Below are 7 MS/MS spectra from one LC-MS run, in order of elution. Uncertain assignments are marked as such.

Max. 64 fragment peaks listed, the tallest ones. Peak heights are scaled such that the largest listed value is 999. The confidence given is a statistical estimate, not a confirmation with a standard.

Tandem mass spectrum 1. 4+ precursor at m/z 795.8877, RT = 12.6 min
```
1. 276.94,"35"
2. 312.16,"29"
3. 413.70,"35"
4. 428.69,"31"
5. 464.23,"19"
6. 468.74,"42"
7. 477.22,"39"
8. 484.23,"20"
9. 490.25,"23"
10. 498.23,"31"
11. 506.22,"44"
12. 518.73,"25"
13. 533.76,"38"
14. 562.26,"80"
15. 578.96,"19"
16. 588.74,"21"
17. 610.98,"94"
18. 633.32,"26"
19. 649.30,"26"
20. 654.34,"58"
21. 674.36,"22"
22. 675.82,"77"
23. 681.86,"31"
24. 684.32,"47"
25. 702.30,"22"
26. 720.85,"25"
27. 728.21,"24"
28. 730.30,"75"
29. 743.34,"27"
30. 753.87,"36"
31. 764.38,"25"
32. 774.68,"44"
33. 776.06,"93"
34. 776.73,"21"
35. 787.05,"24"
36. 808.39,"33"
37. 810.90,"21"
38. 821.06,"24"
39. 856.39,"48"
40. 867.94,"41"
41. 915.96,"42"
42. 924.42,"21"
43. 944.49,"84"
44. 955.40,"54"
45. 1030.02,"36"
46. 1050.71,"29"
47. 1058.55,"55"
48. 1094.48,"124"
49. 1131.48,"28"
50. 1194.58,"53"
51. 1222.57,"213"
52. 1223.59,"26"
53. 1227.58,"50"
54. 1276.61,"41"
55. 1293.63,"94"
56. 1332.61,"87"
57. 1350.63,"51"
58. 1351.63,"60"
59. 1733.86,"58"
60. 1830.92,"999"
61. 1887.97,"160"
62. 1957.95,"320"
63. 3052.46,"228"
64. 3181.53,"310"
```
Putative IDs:
- GAP(ox)GEKGEGGPP(ox)GVAGPP(ox)GGSGPAGPP(ox)GPQGVKGER (confidence 0.30)
Assignments:
```
1. 276.94,"35" (unknown)
2. 312.16,"29" (unknown)
3. 413.70,"35" (unknown)
4. 428.69,"31" (b10^2+)
5. 464.23,"19" (unknown)
6. 468.74,"42" (unknown)
7. 477.22,"39" (b11^2+)
8. 484.23,"20" (unknown)
9. 490.25,"23" (unknown)
10. 498.23,"31" (unknown)
11. 506.22,"44" (unknown)
12. 518.73,"25" (unknown)
13. 533.76,"38" (unknown)
14. 562.26,"80" (b13^2+)
15. 578.96,"19" (unknown)
16. 588.74,"21" (unknown)
17. 610.98,"94" (y20^3+)
18. 633.32,"26" (unknown)
19. 649.30,"26" (unknown)
20. 654.34,"58" (unknown)
21. 674.36,"22" (unknown)
22. 675.82,"77" (b16^2+)
23. 681.86,"31" (y14^2+)
24. 684.32,"47" (unknown)
25. 702.30,"22" (unknown)
26. 720.85,"25" (unknown)
27. 728.21,"24" (unknown)
28. 730.30,"75" (unknown)
29. 743.34,"27" (unknown)
30. 753.87,"36" (y16^2+)
31. 764.38,"25" (unknown)
32. 774.68,"44" (unknown)
33. 776.06,"93" (unknown)
34. 776.73,"21" (unknown)
35. 787.05,"24" (unknown)
36. 808.39,"33" (unknown)
37. 810.90,"21" (y18^2+)
38. 821.06,"24" (unknown)
39. 856.39,"48" (b10)
40. 867.94,"41" (unknown)
41. 915.96,"42" (y20^2+)
42. 924.42,"21" (unknown)
43. 944.49,"84" (unknown)
44. 955.40,"54" (unknown)
45. 1030.02,"36" (unknown)
46. 1050.71,"29" (unknown)
47. 1058.55,"55" (unknown)
48. 1094.48,"124" (unknown)
49. 1131.48,"28" (unknown)
50. 1194.58,"53" (a14)
51. 1222.57,"213" (b14)
52. 1223.59,"26" (unknown)
53. 1227.58,"50" (unknown)
54. 1276.61,"41" (unknown)
55. 1293.63,"94" (b15)
56. 1332.61,"87" (b16-H2O)
57. 1350.63,"51" (b16)
58. 1351.63,"60" (b16 isotope)
59. 1733.86,"58" (y19)
60. 1830.92,"999" (y20)
61. 1887.97,"160" (y21)
62. 1957.95,"320" (unknown)
63. 3052.46,"228" (y34)
64. 3181.53,"310" (unknown)
```

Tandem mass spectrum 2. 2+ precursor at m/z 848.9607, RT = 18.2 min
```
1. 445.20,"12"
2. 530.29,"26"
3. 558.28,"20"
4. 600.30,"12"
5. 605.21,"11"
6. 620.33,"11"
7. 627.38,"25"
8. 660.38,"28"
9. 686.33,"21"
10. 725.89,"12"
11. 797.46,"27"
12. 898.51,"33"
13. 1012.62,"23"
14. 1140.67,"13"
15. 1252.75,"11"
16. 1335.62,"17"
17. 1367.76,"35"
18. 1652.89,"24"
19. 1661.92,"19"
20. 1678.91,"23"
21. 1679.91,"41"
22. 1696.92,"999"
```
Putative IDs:
- SLEDLQLTH(cam)NKITK (confidence 0.25)
- SLEDLQLTHNK(cam)ITK (confidence 0.15)
The site of the modification is ambiguous.
Assignments under the best match:
```
1. 445.20,"12" (unknown)
2. 530.29,"26" (unknown)
3. 558.28,"20" (b5)
4. 600.30,"12" (unknown)
5. 605.21,"11" (unknown)
6. 620.33,"11" (unknown)
7. 627.38,"25" (unknown)
8. 660.38,"28" (unknown)
9. 686.33,"21" (b6)
10. 725.89,"12" (unknown)
11. 797.46,"27" (y6)
12. 898.51,"33" (y7)
13. 1012.62,"23" (unknown)
14. 1140.67,"13" (unknown)
15. 1252.75,"11" (y10)
16. 1335.62,"17" (unknown)
17. 1367.76,"35" (y11)
18. 1652.89,"24" (unknown)
19. 1661.92,"19" (unknown)
20. 1678.91,"23" (unknown)
21. 1679.91,"41" (unknown)
22. 1696.92,"999" (parent)
```

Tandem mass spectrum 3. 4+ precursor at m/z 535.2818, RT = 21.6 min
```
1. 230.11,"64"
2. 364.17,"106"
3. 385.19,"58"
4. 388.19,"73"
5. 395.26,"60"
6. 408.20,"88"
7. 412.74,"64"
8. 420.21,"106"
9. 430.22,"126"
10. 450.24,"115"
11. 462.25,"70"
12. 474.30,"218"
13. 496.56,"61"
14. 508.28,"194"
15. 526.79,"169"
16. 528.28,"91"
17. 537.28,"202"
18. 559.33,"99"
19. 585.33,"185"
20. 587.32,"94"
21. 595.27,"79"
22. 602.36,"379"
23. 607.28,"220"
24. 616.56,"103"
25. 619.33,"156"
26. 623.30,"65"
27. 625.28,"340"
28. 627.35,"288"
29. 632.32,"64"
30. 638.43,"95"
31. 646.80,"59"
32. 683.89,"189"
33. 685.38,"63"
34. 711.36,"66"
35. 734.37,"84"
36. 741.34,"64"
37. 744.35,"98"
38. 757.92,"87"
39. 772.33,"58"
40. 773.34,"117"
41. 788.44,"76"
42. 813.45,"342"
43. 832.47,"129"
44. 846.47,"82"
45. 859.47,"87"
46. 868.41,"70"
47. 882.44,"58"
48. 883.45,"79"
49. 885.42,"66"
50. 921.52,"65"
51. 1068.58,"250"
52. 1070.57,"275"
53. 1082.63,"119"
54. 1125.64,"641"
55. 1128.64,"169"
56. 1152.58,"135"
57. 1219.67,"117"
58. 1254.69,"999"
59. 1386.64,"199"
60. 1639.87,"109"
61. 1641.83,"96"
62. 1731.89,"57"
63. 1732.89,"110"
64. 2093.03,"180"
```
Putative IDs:
- SYRW(diox)FLQHRPQVGYIR (confidence 0.35)
Assignments:
```
1. 230.11,"64" (unknown)
2. 364.17,"106" (unknown)
3. 385.19,"58" (unknown)
4. 388.19,"73" (unknown)
5. 395.26,"60" (unknown)
6. 408.20,"88" (unknown)
7. 412.74,"64" (unknown)
8. 420.21,"106" (unknown)
9. 430.22,"126" (unknown)
10. 450.24,"115" (unknown)
11. 462.25,"70" (unknown)
12. 474.30,"218" (unknown)
13. 496.56,"61" (unknown)
14. 508.28,"194" (y4)
15. 526.79,"169" (unknown)
16. 528.28,"91" (unknown)
17. 537.28,"202" (unknown)
18. 559.33,"99" (unknown)
19. 585.33,"185" (unknown)
20. 587.32,"94" (unknown)
21. 595.27,"79" (unknown)
22. 602.36,"379" (unknown)
23. 607.28,"220" (unknown)
24. 616.56,"103" (unknown)
25. 619.33,"156" (unknown)
26. 623.30,"65" (unknown)
27. 625.28,"340" (b4)
28. 627.35,"288" (y10^2+)
29. 632.32,"64" (unknown)
30. 638.43,"95" (unknown)
31. 646.80,"59" (unknown)
32. 683.89,"189" (y11^2+)
33. 685.38,"63" (unknown)
34. 711.36,"66" (unknown)
35. 734.37,"84" (unknown)
36. 741.34,"64" (unknown)
37. 744.35,"98" (a5)
38. 757.92,"87" (unknown)
39. 772.33,"58" (b5)
40. 773.34,"117" (unknown)
41. 788.44,"76" (unknown)
42. 813.45,"342" (unknown)
43. 832.47,"129" (y7)
44. 846.47,"82" (unknown)
45. 859.47,"87" (unknown)
46. 868.41,"70" (b6-NH3)
47. 882.44,"58" (unknown)
48. 883.45,"79" (unknown)
49. 885.42,"66" (b6)
50. 921.52,"65" (unknown)
51. 1068.58,"250" (unknown)
52. 1070.57,"275" (unknown)
53. 1082.63,"119" (unknown)
54. 1125.64,"641" (y9)
55. 1128.64,"169" (unknown)
56. 1152.58,"135" (unknown)
57. 1219.67,"117" (unknown)
58. 1254.69,"999" (unknown)
59. 1386.64,"199" (unknown)
60. 1639.87,"109" (unknown)
61. 1641.83,"96" (unknown)
62. 1731.89,"57" (y13)
63. 1732.89,"110" (y13 isotope)
64. 2093.03,"180" (unknown)
```

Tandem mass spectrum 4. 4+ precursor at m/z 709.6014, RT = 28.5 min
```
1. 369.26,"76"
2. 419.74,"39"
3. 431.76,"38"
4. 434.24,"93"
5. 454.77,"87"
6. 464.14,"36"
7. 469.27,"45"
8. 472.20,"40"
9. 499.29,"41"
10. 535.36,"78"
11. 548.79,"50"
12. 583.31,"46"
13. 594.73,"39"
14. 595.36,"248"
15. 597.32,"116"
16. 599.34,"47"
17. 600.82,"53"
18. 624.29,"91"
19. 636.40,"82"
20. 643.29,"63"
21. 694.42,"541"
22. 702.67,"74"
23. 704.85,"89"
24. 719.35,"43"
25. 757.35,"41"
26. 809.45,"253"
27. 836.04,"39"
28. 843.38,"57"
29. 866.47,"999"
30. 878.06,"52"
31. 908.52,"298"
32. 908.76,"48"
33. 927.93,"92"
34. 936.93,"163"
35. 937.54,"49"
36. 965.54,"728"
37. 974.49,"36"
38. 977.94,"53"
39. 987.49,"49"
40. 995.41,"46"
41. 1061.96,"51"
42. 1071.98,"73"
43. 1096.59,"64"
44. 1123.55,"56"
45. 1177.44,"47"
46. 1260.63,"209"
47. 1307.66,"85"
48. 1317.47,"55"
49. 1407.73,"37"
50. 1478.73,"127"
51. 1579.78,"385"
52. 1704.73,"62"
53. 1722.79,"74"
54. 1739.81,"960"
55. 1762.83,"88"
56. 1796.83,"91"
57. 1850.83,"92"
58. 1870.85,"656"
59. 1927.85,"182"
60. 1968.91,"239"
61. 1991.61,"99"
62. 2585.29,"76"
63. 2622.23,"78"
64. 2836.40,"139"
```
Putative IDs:
- LVRPEVDVM(cam)C(cam)TAFHDNEETFLKK (confidence 0.40)
- LVRPEVD(cam)VMC(cam)TAFHDNEETFLKK (confidence 0.35)
The site of the modification is ambiguous.
Assignments under the best match:
```
1. 369.26,"76" (b3)
2. 419.74,"39" (unknown)
3. 431.76,"38" (unknown)
4. 434.24,"93" (unknown)
5. 454.77,"87" (b8^2+)
6. 464.14,"36" (unknown)
7. 469.27,"45" (unknown)
8. 472.20,"40" (unknown)
9. 499.29,"41" (unknown)
10. 535.36,"78" (y4)
11. 548.79,"50" (b9^2+)
12. 583.31,"46" (unknown)
13. 594.73,"39" (unknown)
14. 595.36,"248" (b5)
15. 597.32,"116" (unknown)
16. 599.34,"47" (unknown)
17. 600.82,"53" (unknown)
18. 624.29,"91" (unknown)
19. 636.40,"82" (y5)
20. 643.29,"63" (y15^3+)
21. 694.42,"541" (b6)
22. 702.67,"74" (unknown)
23. 704.85,"89" (unknown)
24. 719.35,"43" (unknown)
25. 757.35,"41" (unknown)
26. 809.45,"253" (b7)
27. 836.04,"39" (unknown)
28. 843.38,"57" (unknown)
29. 866.47,"999" (unknown)
30. 878.06,"52" (unknown)
31. 908.52,"298" (b8)
32. 908.76,"48" (unknown)
33. 927.93,"92" (unknown)
34. 936.93,"163" (unknown)
35. 937.54,"49" (unknown)
36. 965.54,"728" (unknown)
37. 974.49,"36" (unknown)
38. 977.94,"53" (unknown)
39. 987.49,"49" (unknown)
40. 995.41,"46" (unknown)
41. 1061.96,"51" (unknown)
42. 1071.98,"73" (unknown)
43. 1096.59,"64" (b9)
44. 1123.55,"56" (y9)
45. 1177.44,"47" (unknown)
46. 1260.63,"209" (y10)
47. 1307.66,"85" (unknown)
48. 1317.47,"55" (unknown)
49. 1407.73,"37" (unknown)
50. 1478.73,"127" (y12)
51. 1579.78,"385" (y13)
52. 1704.73,"62" (unknown)
53. 1722.79,"74" (y14-NH3)
54. 1739.81,"960" (y14)
55. 1762.83,"88" (unknown)
56. 1796.83,"91" (unknown)
57. 1850.83,"92" (unknown)
58. 1870.85,"656" (unknown)
59. 1927.85,"182" (y15)
60. 1968.91,"239" (unknown)
61. 1991.61,"99" (unknown)
62. 2585.29,"76" (unknown)
63. 2622.23,"78" (unknown)
64. 2836.40,"139" (unknown)
```

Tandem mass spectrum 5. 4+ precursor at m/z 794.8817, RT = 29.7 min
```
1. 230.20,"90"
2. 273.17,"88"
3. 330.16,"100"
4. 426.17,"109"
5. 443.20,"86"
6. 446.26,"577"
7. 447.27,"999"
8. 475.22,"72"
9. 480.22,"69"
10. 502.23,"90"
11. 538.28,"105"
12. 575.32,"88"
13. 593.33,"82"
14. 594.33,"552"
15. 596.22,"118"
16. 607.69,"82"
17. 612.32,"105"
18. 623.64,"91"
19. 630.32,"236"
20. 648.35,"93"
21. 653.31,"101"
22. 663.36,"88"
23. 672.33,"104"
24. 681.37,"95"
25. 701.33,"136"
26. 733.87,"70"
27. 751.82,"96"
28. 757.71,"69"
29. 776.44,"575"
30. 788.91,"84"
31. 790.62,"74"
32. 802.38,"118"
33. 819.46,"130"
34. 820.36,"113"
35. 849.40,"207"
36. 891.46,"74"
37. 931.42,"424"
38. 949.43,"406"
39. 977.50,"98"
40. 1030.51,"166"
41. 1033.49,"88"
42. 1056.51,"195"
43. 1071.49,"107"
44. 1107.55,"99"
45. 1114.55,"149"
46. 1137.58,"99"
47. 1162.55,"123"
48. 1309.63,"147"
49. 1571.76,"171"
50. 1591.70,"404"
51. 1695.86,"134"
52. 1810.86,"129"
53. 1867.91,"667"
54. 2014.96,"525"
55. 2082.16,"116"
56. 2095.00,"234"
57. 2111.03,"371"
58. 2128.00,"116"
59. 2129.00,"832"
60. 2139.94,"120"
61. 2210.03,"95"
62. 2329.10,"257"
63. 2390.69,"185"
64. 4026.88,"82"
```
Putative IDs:
- LYHSEAFTVNFGDTEEAKKQIN(deam)DYVEK (confidence 0.65)
- LYHSEAFTVNFGDTEEAKKQ(deam)INDYVEK (confidence 0.25)
The site of the modification is ambiguous.
Assignments under the best match:
```
1. 230.20,"90" (unknown)
2. 273.17,"88" (unknown)
3. 330.16,"100" (unknown)
4. 426.17,"109" (unknown)
5. 443.20,"86" (unknown)
6. 446.26,"577" (unknown)
7. 447.27,"999" (unknown)
8. 475.22,"72" (b8^2+)
9. 480.22,"69" (unknown)
10. 502.23,"90" (unknown)
11. 538.28,"105" (y4)
12. 575.32,"88" (unknown)
13. 593.33,"82" (unknown)
14. 594.33,"552" (unknown)
15. 596.22,"118" (unknown)
16. 607.69,"82" (unknown)
17. 612.32,"105" (unknown)
18. 623.64,"91" (unknown)
19. 630.32,"236" (unknown)
20. 648.35,"93" (unknown)
21. 653.31,"101" (y5)
22. 663.36,"88" (unknown)
23. 672.33,"104" (y17^3+)
24. 681.37,"95" (unknown)
25. 701.33,"136" (b6)
26. 733.87,"70" (unknown)
27. 751.82,"96" (unknown)
28. 757.71,"69" (unknown)
29. 776.44,"575" (unknown)
30. 788.91,"84" (y13-H2O^2+)
31. 790.62,"74" (parent-NH3^4+)
32. 802.38,"118" (unknown)
33. 819.46,"130" (unknown)
34. 820.36,"113" (unknown)
35. 849.40,"207" (unknown)
36. 891.46,"74" (unknown)
37. 931.42,"424" (b8-H2O)
38. 949.43,"406" (b8)
39. 977.50,"98" (unknown)
40. 1030.51,"166" (b9-H2O)
41. 1033.49,"88" (unknown)
42. 1056.51,"195" (y18-NH3^2+)
43. 1071.49,"107" (unknown)
44. 1107.55,"99" (unknown)
45. 1114.55,"149" (y19^2+)
46. 1137.58,"99" (y9)
47. 1162.55,"123" (b10)
48. 1309.63,"147" (b11)
49. 1571.76,"171" (unknown)
50. 1591.70,"404" (unknown)
51. 1695.86,"134" (y14)
52. 1810.86,"129" (y15)
53. 1867.91,"667" (y16)
54. 2014.96,"525" (y17)
55. 2082.16,"116" (unknown)
56. 2095.00,"234" (unknown)
57. 2111.03,"371" (y18-H2O)
58. 2128.00,"116" (unknown)
59. 2129.00,"832" (y18)
60. 2139.94,"120" (unknown)
61. 2210.03,"95" (y19-H2O)
62. 2329.10,"257" (y20)
63. 2390.69,"185" (unknown)
64. 4026.88,"82" (unknown)
```

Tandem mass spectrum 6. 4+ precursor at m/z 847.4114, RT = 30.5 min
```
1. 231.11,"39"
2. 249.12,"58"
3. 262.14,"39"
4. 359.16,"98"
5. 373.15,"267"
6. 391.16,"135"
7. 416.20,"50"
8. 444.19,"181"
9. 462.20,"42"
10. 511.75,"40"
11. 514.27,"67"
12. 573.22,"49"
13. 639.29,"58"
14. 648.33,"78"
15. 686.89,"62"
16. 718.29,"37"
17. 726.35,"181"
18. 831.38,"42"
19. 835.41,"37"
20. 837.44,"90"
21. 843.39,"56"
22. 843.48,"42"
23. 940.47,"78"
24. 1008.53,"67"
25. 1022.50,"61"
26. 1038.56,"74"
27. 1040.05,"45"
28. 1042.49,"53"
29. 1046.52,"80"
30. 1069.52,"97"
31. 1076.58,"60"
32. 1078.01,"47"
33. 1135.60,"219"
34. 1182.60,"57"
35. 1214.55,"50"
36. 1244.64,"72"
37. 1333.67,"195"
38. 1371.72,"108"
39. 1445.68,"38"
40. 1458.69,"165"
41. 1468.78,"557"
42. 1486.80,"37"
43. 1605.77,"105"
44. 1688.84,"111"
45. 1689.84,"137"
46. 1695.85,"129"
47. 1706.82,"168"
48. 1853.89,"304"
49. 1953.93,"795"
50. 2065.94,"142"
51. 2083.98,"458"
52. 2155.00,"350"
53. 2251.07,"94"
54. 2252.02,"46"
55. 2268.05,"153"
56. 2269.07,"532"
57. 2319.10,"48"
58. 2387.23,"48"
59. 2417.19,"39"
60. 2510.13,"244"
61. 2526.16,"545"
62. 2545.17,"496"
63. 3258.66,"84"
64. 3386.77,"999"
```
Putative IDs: unknown

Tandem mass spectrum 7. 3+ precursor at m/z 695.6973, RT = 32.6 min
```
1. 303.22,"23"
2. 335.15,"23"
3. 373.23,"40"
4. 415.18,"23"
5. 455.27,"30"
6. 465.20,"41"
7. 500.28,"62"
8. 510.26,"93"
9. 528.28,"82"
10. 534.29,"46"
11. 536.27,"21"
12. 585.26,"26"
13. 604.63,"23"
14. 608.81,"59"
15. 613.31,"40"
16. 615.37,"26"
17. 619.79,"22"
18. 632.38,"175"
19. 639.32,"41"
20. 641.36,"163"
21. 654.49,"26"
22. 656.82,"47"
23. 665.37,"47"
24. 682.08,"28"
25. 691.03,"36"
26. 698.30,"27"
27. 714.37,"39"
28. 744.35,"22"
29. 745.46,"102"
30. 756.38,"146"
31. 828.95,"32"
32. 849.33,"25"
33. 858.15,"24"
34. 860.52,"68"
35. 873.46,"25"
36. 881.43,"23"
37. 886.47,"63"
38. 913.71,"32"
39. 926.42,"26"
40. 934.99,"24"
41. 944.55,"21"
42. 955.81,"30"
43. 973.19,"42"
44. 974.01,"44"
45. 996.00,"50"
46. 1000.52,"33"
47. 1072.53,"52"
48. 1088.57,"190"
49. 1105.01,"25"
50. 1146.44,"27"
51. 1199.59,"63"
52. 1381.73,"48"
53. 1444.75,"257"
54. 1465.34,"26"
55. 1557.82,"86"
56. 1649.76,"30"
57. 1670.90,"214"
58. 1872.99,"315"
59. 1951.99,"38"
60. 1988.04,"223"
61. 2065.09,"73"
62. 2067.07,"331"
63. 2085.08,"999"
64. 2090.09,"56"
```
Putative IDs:
- PDTTLLDLQNNDISELRK (confidence 0.99)
Backbone bonds with an ion: 11 of 17; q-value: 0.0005; Order not fixed by the main ion series: N10-D12, S14-K18
Assignments:
```
1. 303.22,"23" (unknown)
2. 335.15,"23" (unknown)
3. 373.23,"40" (y6^2+)
4. 415.18,"23" (b4)
5. 455.27,"30" (unknown)
6. 465.20,"41" (unknown)
7. 500.28,"62" (unknown)
8. 510.26,"93" (b5-H2O)
9. 528.28,"82" (b5)
10. 534.29,"46" (unknown)
11. 536.27,"21" (y9-NH3^2+)
12. 585.26,"26" (unknown)
13. 604.63,"23" (unknown)
14. 608.81,"59" (y10^2+)
15. 613.31,"40" (unknown)
16. 615.37,"26" (unknown)
17. 619.79,"22" (unknown)
18. 632.38,"175" (y5)
19. 639.32,"41" (unknown)
20. 641.36,"163" (b6)
21. 654.49,"26" (unknown)
22. 656.82,"47" (unknown)
23. 665.37,"47" (y11^2+)
24. 682.08,"28" (unknown)
25. 691.03,"36" (unknown)
26. 698.30,"27" (unknown)
27. 714.37,"39" (y12-NH3^2+)
28. 744.35,"22" (unknown)
29. 745.46,"102" (y6)
30. 756.38,"146" (b7)
31. 828.95,"32" (unknown)
32. 849.33,"25" (unknown)
33. 858.15,"24" (unknown)
34. 860.52,"68" (unknown)
35. 873.46,"25" (unknown)
36. 881.43,"23" (unknown)
37. 886.47,"63" (y15^2+)
38. 913.71,"32" (unknown)
39. 926.42,"26" (unknown)
40. 934.99,"24" (unknown)
41. 944.55,"21" (unknown)
42. 955.81,"30" (unknown)
43. 973.19,"42" (unknown)
44. 974.01,"44" (unknown)
45. 996.00,"50" (unknown)
46. 1000.52,"33" (unknown)
47. 1072.53,"52" (unknown)
48. 1088.57,"190" (y9)
49. 1105.01,"25" (unknown)
50. 1146.44,"27" (unknown)
51. 1199.59,"63" (y10-NH3)
52. 1381.73,"48" (unknown)
53. 1444.75,"257" (y12)
54. 1465.34,"26" (unknown)
55. 1557.82,"86" (y13)
56. 1649.76,"30" (unknown)
57. 1670.90,"214" (y14)
58. 1872.99,"315" (y16)
59. 1951.99,"38" (unknown)
60. 1988.04,"223" (y17)
61. 2065.09,"73" (unknown)
62. 2067.07,"331" (unknown)
63. 2085.08,"999" (parent)
64. 2090.09,"56" (unknown)
```

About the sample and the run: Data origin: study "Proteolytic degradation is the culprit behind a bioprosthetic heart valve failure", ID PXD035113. Species: Homo sapiens. Proteins were cut into peptides with trypsin. Acquisition instrument: maXis.